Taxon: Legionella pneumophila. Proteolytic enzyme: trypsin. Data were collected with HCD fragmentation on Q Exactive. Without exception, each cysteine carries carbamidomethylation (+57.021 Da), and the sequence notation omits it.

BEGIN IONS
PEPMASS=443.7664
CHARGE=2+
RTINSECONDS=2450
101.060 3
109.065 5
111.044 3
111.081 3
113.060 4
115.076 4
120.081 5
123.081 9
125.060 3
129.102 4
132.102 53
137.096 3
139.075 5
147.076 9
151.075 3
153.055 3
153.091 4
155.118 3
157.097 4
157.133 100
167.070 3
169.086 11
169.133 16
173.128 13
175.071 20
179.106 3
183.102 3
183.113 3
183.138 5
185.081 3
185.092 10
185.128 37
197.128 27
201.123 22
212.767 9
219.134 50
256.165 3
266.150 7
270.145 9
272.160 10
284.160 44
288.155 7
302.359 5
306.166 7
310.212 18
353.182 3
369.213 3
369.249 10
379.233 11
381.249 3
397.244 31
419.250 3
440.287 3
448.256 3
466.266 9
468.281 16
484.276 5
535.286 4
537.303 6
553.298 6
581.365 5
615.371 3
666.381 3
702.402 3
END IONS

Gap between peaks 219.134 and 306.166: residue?
Between the peaks lies a gap of 87.032, matching serine (S), for which the residue mass is 87.032.

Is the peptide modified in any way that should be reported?
None.

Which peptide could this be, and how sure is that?
AISPVLSSL
Certainty: 0.99

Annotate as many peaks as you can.
  132.10 y1
  147.08 internal-SS-CO
  157.10 internal-SP-CO
  157.13 a2
  169.13 internal-PV-CO
  175.07 internal-SS
  185.09 internal-SP
  185.13 b2
  197.13 internal-PV
  201.12 y2-H2O
  219.13 y2
  266.15 internal-SPV-H2O
  272.16 b3
  284.16 internal-SPV
  288.16 y3-H2O
  306.17 y3
  310.21 internal-PVL
  369.21 b4
  397.24 internal-ISPV
  419.25 y4
  440.29 a5
  468.28 b5
  484.28 internal-PVLSS
  581.37 b6
  615.37 y6
  702.40 y7

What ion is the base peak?
m/z 157.133 is identified as a2, representing the first 2 residues (AI), charge 1+, minus CO.

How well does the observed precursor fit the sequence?
Calculated m/z 443.7658 implies an error of +1.3 ppm.